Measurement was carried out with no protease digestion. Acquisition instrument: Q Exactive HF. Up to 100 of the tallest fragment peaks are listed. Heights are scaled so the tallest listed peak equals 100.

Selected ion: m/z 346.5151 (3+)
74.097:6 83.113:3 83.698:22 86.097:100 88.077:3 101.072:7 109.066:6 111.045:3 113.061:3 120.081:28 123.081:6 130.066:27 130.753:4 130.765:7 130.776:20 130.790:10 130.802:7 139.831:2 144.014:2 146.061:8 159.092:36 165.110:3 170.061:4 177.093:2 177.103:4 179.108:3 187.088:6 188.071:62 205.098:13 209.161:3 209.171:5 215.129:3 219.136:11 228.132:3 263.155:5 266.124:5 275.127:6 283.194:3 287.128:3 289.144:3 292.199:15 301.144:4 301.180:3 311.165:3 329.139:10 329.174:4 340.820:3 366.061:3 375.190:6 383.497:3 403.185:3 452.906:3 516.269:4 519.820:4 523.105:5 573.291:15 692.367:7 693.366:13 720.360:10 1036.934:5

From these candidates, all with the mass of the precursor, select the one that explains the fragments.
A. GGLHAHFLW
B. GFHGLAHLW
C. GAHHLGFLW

Answer: C
The b and y ion matches total 4 for A, 2 for B and 6 for C.

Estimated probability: 99%
Fragment assignments:
y1	205.098
b3	266.124
b4	403.185
b5	516.269
b6	573.291
b7	720.360
y1-H2O	187.088
a2	101.072
a4	375.190
a7	692.367
L/I immonium	86.097
F immonium	120.081
W immonium	159.092